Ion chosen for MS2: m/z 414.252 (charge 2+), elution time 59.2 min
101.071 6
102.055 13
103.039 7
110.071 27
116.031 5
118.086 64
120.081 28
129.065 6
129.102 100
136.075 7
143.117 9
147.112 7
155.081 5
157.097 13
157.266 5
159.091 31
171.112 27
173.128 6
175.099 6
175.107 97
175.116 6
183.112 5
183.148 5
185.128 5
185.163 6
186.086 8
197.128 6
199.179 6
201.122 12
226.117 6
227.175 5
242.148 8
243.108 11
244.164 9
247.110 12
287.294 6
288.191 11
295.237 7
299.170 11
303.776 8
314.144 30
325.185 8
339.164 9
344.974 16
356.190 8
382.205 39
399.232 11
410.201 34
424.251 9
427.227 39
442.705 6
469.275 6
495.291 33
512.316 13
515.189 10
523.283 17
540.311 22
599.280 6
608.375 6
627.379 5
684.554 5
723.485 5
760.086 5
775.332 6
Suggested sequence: LGANAILGV [0.99]
Modifications: none
Chemical formula: C37H66N10O11
Theoretical neutral mass: 826.4913 Da
Backbone bonds with an ion: 7 of 8
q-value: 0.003
Precursor neutral mass: 826.489 Da
Cleavage: one end was not made by the enzyme
Order not shown by the fragments: L1-G2
Interpreted peaks: 118.086 = y1, 175.107 = y2, 288.191 = y3, 171.112 = b2, 242.148 = b3, 356.190 = b4, 427.227 = b5, 540.311 = b6, 157.097 = y2-H2O, 339.164 = b4-NH3, 410.201 = b5-NH3, 523.283 = b6-NH3, 143.117 = a2, 399.232 = a5, 512.316 = a6, 243.108 = internal GAN, 299.170 = internal NAI, 314.144 = internal GANA

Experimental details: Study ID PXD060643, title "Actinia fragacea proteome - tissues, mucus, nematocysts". Source organism: Actinia fragacea. Conditions of this sample: extract: SDT buffer protein extract, trypsin digest. Digestion of the proteins employed trypsin. Run on Q Exactive HF, fragmented with HCD.